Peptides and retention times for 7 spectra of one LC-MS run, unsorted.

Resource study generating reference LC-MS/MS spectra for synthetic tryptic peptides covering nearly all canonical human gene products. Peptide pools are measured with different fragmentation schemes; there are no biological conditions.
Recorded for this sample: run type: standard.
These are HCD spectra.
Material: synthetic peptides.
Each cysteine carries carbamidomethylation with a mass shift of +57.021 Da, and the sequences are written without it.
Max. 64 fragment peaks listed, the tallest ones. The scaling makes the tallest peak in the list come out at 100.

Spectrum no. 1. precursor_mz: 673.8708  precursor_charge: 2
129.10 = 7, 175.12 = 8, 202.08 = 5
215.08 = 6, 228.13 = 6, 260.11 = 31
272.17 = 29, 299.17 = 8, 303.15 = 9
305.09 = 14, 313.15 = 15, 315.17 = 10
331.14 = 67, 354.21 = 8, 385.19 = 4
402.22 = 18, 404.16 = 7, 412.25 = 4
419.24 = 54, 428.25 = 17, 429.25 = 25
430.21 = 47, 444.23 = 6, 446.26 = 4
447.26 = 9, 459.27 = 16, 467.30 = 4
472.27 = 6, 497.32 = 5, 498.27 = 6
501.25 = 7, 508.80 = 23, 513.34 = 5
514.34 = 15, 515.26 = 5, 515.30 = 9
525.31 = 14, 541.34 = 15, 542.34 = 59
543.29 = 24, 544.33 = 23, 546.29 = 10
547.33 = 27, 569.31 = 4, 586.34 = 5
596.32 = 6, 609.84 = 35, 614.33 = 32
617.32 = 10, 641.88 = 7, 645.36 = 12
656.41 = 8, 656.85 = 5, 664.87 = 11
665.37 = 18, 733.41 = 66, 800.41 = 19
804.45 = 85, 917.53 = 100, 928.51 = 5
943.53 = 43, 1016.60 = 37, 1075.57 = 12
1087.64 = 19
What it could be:
1. GAMAVLAWKFPR (99%)
Annotated peaks:
129.10 = 7 unknown, 175.12 = 8 y1, 202.08 = 5 unknown
215.08 = 6 unknown, 228.13 = 6 unknown, 260.11 = 31 b3
272.17 = 29 y2, 299.17 = 8 unknown, 303.15 = 9 a4
305.09 = 14 unknown, 313.15 = 15 unknown, 315.17 = 10 unknown
331.14 = 67 b4, 354.21 = 8 unknown, 385.19 = 4 unknown
402.22 = 18 y3-NH3, 404.16 = 7 unknown, 412.25 = 4 unknown
419.24 = 54 y3, 428.25 = 17 unknown, 429.25 = 25 unknown
430.21 = 47 b5, 444.23 = 6 unknown, 446.26 = 4 unknown
447.26 = 9 unknown, 459.27 = 16 y7++, 467.30 = 4 unknown
472.27 = 6 unknown, 497.32 = 5 unknown, 498.27 = 6 unknown
501.25 = 7 unknown, 508.80 = 23 y8++, 513.34 = 5 unknown
514.34 = 15 unknown, 515.26 = 5 unknown, 515.30 = 9 a6
525.31 = 14 unknown, 541.34 = 15 unknown, 542.34 = 59 unknown
543.29 = 24 b6, 544.33 = 23 y9++, 546.29 = 10 unknown
547.33 = 27 y4, 569.31 = 4 unknown, 586.34 = 5 a7
596.32 = 6 b7-H2O, 609.84 = 35 y10++, 614.33 = 32 b7
617.32 = 10 unknown, 641.88 = 7 unknown, 645.36 = 12 y11++
656.41 = 8 unknown, 656.85 = 5 unknown, 664.87 = 11 precursor-H2O++
665.37 = 18 precursor-NH3++, 733.41 = 66 y5, 800.41 = 19 b8
804.45 = 85 y6, 917.53 = 100 y7, 928.51 = 5 b9
943.53 = 43 unknown, 1016.60 = 37 y8, 1075.57 = 12 b10
1087.64 = 19 y9
Recorded at 44.9 min

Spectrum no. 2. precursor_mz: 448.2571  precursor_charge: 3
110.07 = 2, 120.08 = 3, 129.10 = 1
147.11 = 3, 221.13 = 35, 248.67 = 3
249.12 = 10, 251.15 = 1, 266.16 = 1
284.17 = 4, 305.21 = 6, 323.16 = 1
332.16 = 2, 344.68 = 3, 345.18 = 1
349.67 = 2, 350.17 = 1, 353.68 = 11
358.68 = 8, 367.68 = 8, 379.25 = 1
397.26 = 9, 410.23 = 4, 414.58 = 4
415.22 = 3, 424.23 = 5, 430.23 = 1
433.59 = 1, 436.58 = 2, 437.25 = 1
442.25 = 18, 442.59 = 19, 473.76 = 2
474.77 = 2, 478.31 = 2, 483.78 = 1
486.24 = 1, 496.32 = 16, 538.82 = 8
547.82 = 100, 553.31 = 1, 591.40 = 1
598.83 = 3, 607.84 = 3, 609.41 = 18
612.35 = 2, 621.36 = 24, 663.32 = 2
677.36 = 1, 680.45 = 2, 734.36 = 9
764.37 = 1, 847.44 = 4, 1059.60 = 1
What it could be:
1. TFGRNSALVIHK (99%)
Annotated peaks:
110.07 = 2 immonium H, 120.08 = 3 immonium F, 129.10 = 1 y1-H2O
147.11 = 3 y1, 221.13 = 35 a2, 248.67 = 3 y4++
249.12 = 10 b2, 251.15 = 1 int(IH), 266.16 = 1 y2-H2O
284.17 = 4 y2, 305.21 = 6 y5++, 323.16 = 1 b6-H2O++
332.16 = 2 b6++, 344.68 = 3 unknown, 345.18 = 1 unknown
349.67 = 2 unknown, 350.17 = 1 unknown, 353.68 = 11 unknown
358.68 = 8 b7-H2O++, 367.68 = 8 b7++, 379.25 = 1 y3-H2O
397.26 = 9 y3, 410.23 = 4 unknown, 414.58 = 4 y11+++
415.22 = 3 b8-H2O++, 424.23 = 5 b8++, 430.23 = 1 unknown
433.59 = 1 unknown, 436.58 = 2 unknown, 437.25 = 1 unknown
442.25 = 18 precursor-H2O+++, 442.59 = 19 precursor-NH3+++, 473.76 = 2 b9++
474.77 = 2 unknown, 478.31 = 2 y4-H2O, 483.78 = 1 unknown
486.24 = 1 unknown, 496.32 = 16 y4, 538.82 = 8 y10-H2O++
547.82 = 100 y10++, 553.31 = 1 unknown, 591.40 = 1 unknown
598.83 = 3 b11++, 607.84 = 3 unknown, 609.41 = 18 y5
612.35 = 2 y11-H2O++, 621.36 = 24 y11++, 663.32 = 2 b6
677.36 = 1 unknown, 680.45 = 2 y6, 734.36 = 9 b7
764.37 = 1 unknown, 847.44 = 4 b8, 1059.60 = 1 unknown
Recorded at 22.6 min

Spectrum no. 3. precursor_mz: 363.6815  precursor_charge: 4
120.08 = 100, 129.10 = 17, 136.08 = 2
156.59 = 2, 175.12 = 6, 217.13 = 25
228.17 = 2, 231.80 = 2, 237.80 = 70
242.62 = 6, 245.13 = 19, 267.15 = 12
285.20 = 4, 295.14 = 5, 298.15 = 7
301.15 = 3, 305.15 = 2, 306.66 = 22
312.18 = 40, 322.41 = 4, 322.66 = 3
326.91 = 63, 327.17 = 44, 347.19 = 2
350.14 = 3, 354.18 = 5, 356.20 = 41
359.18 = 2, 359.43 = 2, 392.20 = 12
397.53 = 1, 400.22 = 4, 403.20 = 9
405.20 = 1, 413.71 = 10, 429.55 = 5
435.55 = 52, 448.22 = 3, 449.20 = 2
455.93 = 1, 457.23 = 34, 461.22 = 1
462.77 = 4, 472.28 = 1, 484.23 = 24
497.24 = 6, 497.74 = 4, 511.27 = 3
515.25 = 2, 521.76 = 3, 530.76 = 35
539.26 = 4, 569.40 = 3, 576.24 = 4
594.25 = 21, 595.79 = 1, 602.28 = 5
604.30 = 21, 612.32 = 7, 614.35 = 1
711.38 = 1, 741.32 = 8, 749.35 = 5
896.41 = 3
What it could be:
1. FPFFSDVKGDHR (99%)
Annotated peaks:
120.08 = 100 immonium F, 129.10 = 17 unknown, 136.08 = 2 unknown
156.59 = 2 y2++, 175.12 = 6 y1, 217.13 = 25 a2
228.17 = 2 int(VK), 231.80 = 2 unknown, 237.80 = 70 y6+++
242.62 = 6 y4++, 245.13 = 19 b2, 267.15 = 12 int(FF-CO)
285.20 = 4 unknown, 295.14 = 5 int(FF), 298.15 = 7 y5-NH3++
301.15 = 3 int(KGD), 305.15 = 2 y8+++, 306.66 = 22 y5++
312.18 = 40 y2, 322.41 = 4 unknown, 322.66 = 3 unknown
326.91 = 63 y11++++, 327.17 = 44 y11++++ M+1, 347.19 = 2 y6-H2O++
350.14 = 3 int(FSD), 354.18 = 5 y9+++, 356.20 = 41 y6++
359.18 = 2 precursor-H2O++++, 359.43 = 2 precursor-NH3++++, 392.20 = 12 b3
397.53 = 1 unknown, 400.22 = 4 int(DVKG), 403.20 = 9 y10+++
405.20 = 1 y7-NH3++, 413.71 = 10 y7++, 429.55 = 5 unknown
435.55 = 52 y11+++, 448.22 = 3 y8-H2O++, 449.20 = 2 int(FSDV)
455.93 = 1 unknown, 457.23 = 34 y8++, 461.22 = 1 unknown
462.77 = 4 unknown, 472.28 = 1 unknown, 484.23 = 24 y4
497.24 = 6 unknown, 497.74 = 4 unknown, 511.27 = 3 a4
515.25 = 2 unknown, 521.76 = 3 y9-H2O++, 530.76 = 35 y9++
539.26 = 4 b4, 569.40 = 3 unknown, 576.24 = 4 unknown
594.25 = 21 int(PFFSD), 595.79 = 1 unknown, 602.28 = 5 unknown
604.30 = 21 y10++, 612.32 = 7 y5, 614.35 = 1 unknown
711.38 = 1 y6, 741.32 = 8 b6, 749.35 = 5 unknown
896.41 = 3 unknown
Recorded at 35.5 min

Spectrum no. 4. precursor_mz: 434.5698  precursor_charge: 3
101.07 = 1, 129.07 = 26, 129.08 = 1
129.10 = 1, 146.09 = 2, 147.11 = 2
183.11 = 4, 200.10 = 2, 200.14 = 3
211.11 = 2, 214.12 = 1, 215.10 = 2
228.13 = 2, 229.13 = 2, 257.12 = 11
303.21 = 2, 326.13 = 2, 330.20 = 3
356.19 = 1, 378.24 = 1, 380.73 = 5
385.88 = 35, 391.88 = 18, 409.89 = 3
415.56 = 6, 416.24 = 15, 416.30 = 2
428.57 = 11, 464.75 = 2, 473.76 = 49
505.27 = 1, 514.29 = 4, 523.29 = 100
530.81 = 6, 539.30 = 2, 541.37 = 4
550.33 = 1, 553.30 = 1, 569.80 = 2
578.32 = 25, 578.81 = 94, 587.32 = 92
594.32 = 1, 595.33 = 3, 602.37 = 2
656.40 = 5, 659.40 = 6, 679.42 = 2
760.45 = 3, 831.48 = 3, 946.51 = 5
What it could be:
1. GAQVDATGWLRK (99%)
Annotated peaks:
101.07 = 1 a2, 129.07 = 26 b2, 129.08 = 1 unknown
129.10 = 1 y1-H2O, 146.09 = 2 unknown, 147.11 = 2 y1
183.11 = 4 unknown, 200.10 = 2 int(AQ), 200.14 = 3 y3-NH3++
211.11 = 2 unknown, 214.12 = 1 unknown, 215.10 = 2 int(VD)
228.13 = 2 int(QV), 229.13 = 2 a3, 257.12 = 11 b3
303.21 = 2 y2, 326.13 = 2 unknown, 330.20 = 3 y5++
356.19 = 1 b4, 378.24 = 1 unknown, 380.73 = 5 y6++
385.88 = 35 unknown, 391.88 = 18 y10+++, 409.89 = 3 unknown
415.56 = 6 y11+++, 416.24 = 15 y7++, 416.30 = 2 y3
428.57 = 11 precursor-H2O+++, 464.75 = 2 y8-H2O++, 473.76 = 49 y8++
505.27 = 1 unknown, 514.29 = 4 y9-H2O++, 523.29 = 100 y9++
530.81 = 6 unknown, 539.30 = 2 unknown, 541.37 = 4 unknown
550.33 = 1 unknown, 553.30 = 1 unknown, 569.80 = 2 unknown
578.32 = 25 y10-H2O++, 578.81 = 94 y10-NH3++, 587.32 = 92 y10++
594.32 = 1 unknown, 595.33 = 3 unknown, 602.37 = 2 y4
656.40 = 5 unknown, 659.40 = 6 y5, 679.42 = 2 unknown
760.45 = 3 y6, 831.48 = 3 y7, 946.51 = 5 y8
Recorded at 31.0 min

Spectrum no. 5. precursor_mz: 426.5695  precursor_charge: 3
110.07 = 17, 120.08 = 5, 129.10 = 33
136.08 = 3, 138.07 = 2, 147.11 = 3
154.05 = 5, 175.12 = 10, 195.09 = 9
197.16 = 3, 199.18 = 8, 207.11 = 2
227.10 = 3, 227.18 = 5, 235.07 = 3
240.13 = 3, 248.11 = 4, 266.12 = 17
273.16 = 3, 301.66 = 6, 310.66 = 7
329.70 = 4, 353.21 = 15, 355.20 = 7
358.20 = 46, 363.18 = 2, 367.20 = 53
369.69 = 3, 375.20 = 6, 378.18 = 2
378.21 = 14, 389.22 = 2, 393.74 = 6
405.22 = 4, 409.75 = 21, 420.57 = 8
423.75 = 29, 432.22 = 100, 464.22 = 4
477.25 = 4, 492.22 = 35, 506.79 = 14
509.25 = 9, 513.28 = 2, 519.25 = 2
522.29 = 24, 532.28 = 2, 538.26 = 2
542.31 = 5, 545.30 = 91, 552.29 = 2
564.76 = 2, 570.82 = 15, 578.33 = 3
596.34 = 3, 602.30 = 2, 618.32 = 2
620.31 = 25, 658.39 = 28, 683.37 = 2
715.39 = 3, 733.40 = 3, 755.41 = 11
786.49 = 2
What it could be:
1. HGAPEKLLGAER (99%)
Annotated peaks:
110.07 = 17 immonium H, 120.08 = 5 unknown, 129.10 = 33 unknown
136.08 = 3 unknown, 138.07 = 2 unknown, 147.11 = 3 unknown
154.05 = 5 unknown, 175.12 = 10 y1, 195.09 = 9 b2
197.16 = 3 unknown, 199.18 = 8 int(LL-CO), 207.11 = 2 unknown
227.10 = 3 int(PE), 227.18 = 5 int(LL), 235.07 = 3 unknown
240.13 = 3 unknown, 248.11 = 4 b3-H2O, 266.12 = 17 b3
273.16 = 3 y5++, 301.66 = 6 b6-H2O++, 310.66 = 7 b6++
329.70 = 4 y6++, 353.21 = 15 unknown, 355.20 = 7 int(PEK)
358.20 = 46 b7-H2O++, 363.18 = 2 b4, 367.20 = 53 b7++
369.69 = 3 unknown, 375.20 = 6 y3, 378.18 = 2 unknown
378.21 = 14 unknown, 389.22 = 2 unknown, 393.74 = 6 y7++
405.22 = 4 unknown, 409.75 = 21 unknown, 420.57 = 8 precursor-H2O+++
423.75 = 29 b8++, 432.22 = 100 y4, 464.22 = 4 a5
477.25 = 4 unknown, 492.22 = 35 b5, 506.79 = 14 y9++
509.25 = 9 unknown, 513.28 = 2 unknown, 519.25 = 2 unknown
522.29 = 24 unknown, 532.28 = 2 unknown, 538.26 = 2 unknown
542.31 = 5 y10++, 545.30 = 91 y5, 552.29 = 2 b11++
564.76 = 2 unknown, 570.82 = 15 y11++, 578.33 = 3 unknown
596.34 = 3 unknown, 602.30 = 2 b6-H2O, 618.32 = 2 unknown
620.31 = 25 b6, 658.39 = 28 y6, 683.37 = 2 unknown
715.39 = 3 b7-H2O, 733.40 = 3 b7, 755.41 = 11 unknown
786.49 = 2 y7
Recorded at 19.6 min

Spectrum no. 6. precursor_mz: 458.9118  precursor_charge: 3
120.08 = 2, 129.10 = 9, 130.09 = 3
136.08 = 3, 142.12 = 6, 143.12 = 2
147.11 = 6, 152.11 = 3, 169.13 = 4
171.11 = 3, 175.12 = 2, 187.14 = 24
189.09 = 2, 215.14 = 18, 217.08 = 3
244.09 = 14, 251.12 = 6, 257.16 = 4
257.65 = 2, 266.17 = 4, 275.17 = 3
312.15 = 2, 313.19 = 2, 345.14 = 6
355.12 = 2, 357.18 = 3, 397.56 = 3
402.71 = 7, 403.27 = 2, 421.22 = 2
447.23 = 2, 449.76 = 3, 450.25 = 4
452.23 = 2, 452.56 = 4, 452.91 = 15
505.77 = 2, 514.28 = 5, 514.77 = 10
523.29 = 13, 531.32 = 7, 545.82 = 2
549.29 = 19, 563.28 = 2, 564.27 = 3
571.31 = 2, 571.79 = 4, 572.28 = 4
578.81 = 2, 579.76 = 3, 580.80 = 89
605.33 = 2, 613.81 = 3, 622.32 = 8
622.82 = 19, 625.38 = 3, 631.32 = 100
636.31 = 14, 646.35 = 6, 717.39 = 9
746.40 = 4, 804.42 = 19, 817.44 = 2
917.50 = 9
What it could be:
1. LTDQLSADQKQK (99%)
Annotated peaks:
120.08 = 2 unknown, 129.10 = 9 y1-H2O, 130.09 = 3 y1-NH3
136.08 = 3 unknown, 142.12 = 6 unknown, 143.12 = 2 unknown
147.11 = 6 y1, 152.11 = 3 unknown, 169.13 = 4 unknown
171.11 = 3 unknown, 175.12 = 2 unknown, 187.14 = 24 a2
189.09 = 2 int(TD-CO), 215.14 = 18 b2, 217.08 = 3 int(TD)
244.09 = 14 int(DQ), 251.12 = 6 unknown, 257.16 = 4 y2-H2O
257.65 = 2 y4-NH3++, 266.17 = 4 y4++, 275.17 = 3 y2
312.15 = 2 b3-H2O, 313.19 = 2 unknown, 345.14 = 6 int(TDQ)
355.12 = 2 unknown, 357.18 = 3 int(DQL), 397.56 = 3 unknown
402.71 = 7 y7++, 403.27 = 2 y3, 421.22 = 2 y11+++
447.23 = 2 unknown, 449.76 = 3 unknown, 450.25 = 4 y8-H2O++
452.23 = 2 unknown, 452.56 = 4 unknown, 452.91 = 15 precursor-H2O+++
505.77 = 2 unknown, 514.28 = 5 y9-H2O++, 514.77 = 10 y9-NH3++
523.29 = 13 y9++, 531.32 = 7 y4, 545.82 = 2 unknown
549.29 = 19 unknown, 563.28 = 2 unknown, 564.27 = 3 unknown
571.31 = 2 b5, 571.79 = 4 y10-H2O++, 572.28 = 4 y10-NH3++
578.81 = 2 unknown, 579.76 = 3 unknown, 580.80 = 89 y10++
605.33 = 2 unknown, 613.81 = 3 unknown, 622.32 = 8 y11-H2O++
622.82 = 19 unknown, 625.38 = 3 unknown, 631.32 = 100 y11++
636.31 = 14 unknown, 646.35 = 6 y5, 717.39 = 9 y6
746.40 = 4 unknown, 804.42 = 19 y7, 817.44 = 2 unknown
917.50 = 9 y8
Recorded at 16.9 min

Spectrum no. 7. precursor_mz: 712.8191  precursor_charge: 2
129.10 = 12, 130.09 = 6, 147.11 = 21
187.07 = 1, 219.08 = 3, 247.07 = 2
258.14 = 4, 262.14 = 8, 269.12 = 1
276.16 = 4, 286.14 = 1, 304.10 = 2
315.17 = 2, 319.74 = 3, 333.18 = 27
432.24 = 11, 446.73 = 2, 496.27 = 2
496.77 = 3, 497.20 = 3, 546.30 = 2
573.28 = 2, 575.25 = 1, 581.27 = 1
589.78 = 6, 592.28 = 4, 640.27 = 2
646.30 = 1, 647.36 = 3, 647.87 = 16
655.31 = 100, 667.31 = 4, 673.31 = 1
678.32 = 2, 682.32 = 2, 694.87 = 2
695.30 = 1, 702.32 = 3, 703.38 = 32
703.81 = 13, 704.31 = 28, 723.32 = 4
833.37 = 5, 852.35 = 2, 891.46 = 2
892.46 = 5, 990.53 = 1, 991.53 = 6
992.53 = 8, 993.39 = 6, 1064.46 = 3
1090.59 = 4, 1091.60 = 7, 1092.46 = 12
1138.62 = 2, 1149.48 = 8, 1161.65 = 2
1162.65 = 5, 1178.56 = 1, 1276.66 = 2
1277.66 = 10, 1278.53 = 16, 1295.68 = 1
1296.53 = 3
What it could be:
1. DMGLREMCVGEK (99%)
Annotated peaks:
129.10 = 12 y1-H2O, 130.09 = 6 y1-NH3, 147.11 = 21 y1
187.07 = 1 int(GE), 219.08 = 3 a2, 247.07 = 2 b2
258.14 = 4 y2-H2O, 262.14 = 8 unknown, 269.12 = 1 unknown
276.16 = 4 y2, 286.14 = 1 int(VGE), 304.10 = 2 b3
315.17 = 2 y3-H2O, 319.74 = 3 unknown, 333.18 = 27 y3
432.24 = 11 y4, 446.73 = 2 unknown, 496.27 = 2 unknown
496.77 = 3 unknown, 497.20 = 3 b8++, 546.30 = 2 unknown
573.28 = 2 b5, 575.25 = 1 b10++, 581.27 = 1 y10-NH3++
589.78 = 6 y10++, 592.28 = 4 y5, 640.27 = 2 unknown
646.30 = 1 y11-H2O++, 647.36 = 3 unknown, 647.87 = 16 unknown
655.31 = 100 y11++, 667.31 = 4 unknown, 673.31 = 1 unknown
678.32 = 2 unknown, 682.32 = 2 unknown, 694.87 = 2 unknown
695.30 = 1 unknown, 702.32 = 3 b6, 703.38 = 32 unknown
703.81 = 13 precursor-H2O++, 704.31 = 28 precursor-NH3++, 723.32 = 4 y6
833.37 = 5 b7, 852.35 = 2 unknown, 891.46 = 2 unknown
892.46 = 5 unknown, 990.53 = 1 unknown, 991.53 = 6 unknown
992.53 = 8 unknown, 993.39 = 6 b8, 1064.46 = 3 a9
1090.59 = 4 unknown, 1091.60 = 7 unknown, 1092.46 = 12 b9
1138.62 = 2 unknown, 1149.48 = 8 b10, 1161.65 = 2 unknown
1162.65 = 5 unknown, 1178.56 = 1 y10, 1276.66 = 2 unknown
1277.66 = 10 unknown, 1278.53 = 16 b11, 1295.68 = 1 unknown
1296.53 = 3 unknown
Recorded at 30.0 min